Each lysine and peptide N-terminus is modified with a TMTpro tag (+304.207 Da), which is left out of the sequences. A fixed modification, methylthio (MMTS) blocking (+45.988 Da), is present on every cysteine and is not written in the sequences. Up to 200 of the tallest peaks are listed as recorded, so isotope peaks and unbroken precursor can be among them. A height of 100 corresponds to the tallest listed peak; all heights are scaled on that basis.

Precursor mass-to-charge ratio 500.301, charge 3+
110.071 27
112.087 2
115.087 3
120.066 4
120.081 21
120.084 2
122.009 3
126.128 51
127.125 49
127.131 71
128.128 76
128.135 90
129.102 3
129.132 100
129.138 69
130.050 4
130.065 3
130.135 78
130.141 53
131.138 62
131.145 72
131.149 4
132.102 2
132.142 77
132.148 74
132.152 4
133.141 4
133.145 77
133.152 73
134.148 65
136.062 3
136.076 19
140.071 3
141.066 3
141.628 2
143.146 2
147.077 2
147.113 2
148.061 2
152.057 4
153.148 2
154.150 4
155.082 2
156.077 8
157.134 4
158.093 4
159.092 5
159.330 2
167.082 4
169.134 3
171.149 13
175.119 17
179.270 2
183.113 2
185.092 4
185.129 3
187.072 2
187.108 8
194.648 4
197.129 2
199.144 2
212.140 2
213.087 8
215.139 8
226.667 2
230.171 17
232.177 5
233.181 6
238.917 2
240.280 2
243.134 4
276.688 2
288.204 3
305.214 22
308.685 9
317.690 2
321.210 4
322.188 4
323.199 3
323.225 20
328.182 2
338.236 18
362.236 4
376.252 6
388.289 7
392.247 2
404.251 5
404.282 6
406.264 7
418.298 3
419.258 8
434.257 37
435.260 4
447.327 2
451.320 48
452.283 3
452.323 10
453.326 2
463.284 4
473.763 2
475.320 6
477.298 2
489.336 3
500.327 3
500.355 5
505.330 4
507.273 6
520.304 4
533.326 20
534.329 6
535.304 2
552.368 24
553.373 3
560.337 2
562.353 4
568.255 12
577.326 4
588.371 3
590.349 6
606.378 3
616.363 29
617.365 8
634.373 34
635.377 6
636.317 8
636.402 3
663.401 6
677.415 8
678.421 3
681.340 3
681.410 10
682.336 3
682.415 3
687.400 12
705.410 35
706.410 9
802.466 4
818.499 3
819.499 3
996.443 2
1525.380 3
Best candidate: EVTAIETK
Conf.: 99%
Other contenders: -
Chemical formula: C54[13C]14H117N11[15N]4O21; Theoretical neutral mass: 1497.8900 Da; Protein match: Structural maintenance of chromosomes protein 1A (SMC1A, Q14683); Organism: Homo sapiens; Stretches of unproven order: none
Peaks accounted for: reporter ion (129.132), reporter ion (128.135), reporter ion (130.135), reporter ion (132.142), reporter ion (133.145), reporter ion (128.128), reporter ion (132.148), reporter ion (133.152), reporter ion (131.145), reporter ion (127.131), reporter ion (129.138), reporter ion (134.148), reporter ion (131.138), reporter ion (130.141), reporter ion (126.128), reporter ion (127.125), y1 (451.320), b1 (434.257), b4 (705.410), b3 (634.373), b3-H2O (616.363), y2 (552.368), tag ion (305.214), b2 (533.326), b4-H2O (687.400), y3 (681.410), y1 iso1 (452.323), b4 iso1 (706.410), b3-H2O iso1 (617.365), a4 (677.415), a1 (406.264), y3-H2O (663.401), b3 iso1 (635.377), b2 iso1 (534.329), a2 (505.330), reporter ion (133.141), reporter ion (132.152), reporter ion (131.149), b1 iso1 (435.260), y3 iso1 (682.415), y2 iso1 (553.373), a4 iso1 (678.421), a3 (606.378), b5 (818.499), b5 iso1 (819.499), y1 iso2 (453.326), y2++ (276.688)

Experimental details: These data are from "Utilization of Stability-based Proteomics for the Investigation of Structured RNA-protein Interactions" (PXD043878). Derived from Homo sapiens. Sample conditions: strain: LNCaP; material: nuclear lysate. The enzyme used for digestion was trypsin. The fragmentation method was HCD, and the measurements were made on Orbitrap Exploris 480.